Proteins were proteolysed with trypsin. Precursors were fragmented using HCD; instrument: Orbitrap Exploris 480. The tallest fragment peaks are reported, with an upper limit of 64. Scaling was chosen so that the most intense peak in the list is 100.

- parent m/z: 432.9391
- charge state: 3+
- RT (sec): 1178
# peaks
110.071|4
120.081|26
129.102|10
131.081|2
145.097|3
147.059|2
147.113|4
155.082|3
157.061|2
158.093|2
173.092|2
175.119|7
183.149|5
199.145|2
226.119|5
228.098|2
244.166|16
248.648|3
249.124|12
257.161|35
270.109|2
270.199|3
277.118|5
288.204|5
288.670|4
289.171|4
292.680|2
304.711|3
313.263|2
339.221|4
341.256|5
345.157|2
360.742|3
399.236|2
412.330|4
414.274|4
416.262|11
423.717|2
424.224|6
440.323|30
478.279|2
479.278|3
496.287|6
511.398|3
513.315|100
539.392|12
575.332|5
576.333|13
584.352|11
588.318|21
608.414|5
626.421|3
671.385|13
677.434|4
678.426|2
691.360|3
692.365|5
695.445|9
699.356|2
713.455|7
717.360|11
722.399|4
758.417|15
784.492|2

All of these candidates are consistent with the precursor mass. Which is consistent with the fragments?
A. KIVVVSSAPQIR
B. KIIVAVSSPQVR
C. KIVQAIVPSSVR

A, KIVVVSSAPQIR. b and y ions with a match: 16 for A, 1 for B and 2 for C.

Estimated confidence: 0.99
Interpreted peaks:
y1-NH3: 158.09
y1: 175.12
internal-VV: 199.15
internal-PQ: 226.12
y4-NH3++: 248.65
y4++: 257.16
b5++: 270.20
y2: 288.20
y5++: 292.68
b6-H2O++: 304.71
a3: 313.26
b3: 341.26
y3-NH3: 399.24
a4: 412.33
y3: 416.26
b4: 440.32
y4-NH3: 496.29
a5: 511.40
y4: 513.32
b5: 539.39
y5: 584.35
b6-H2O: 608.41
b6: 626.42
y6: 671.39
b7-H2O: 695.45
b7: 713.46
y7: 758.42
b8: 784.49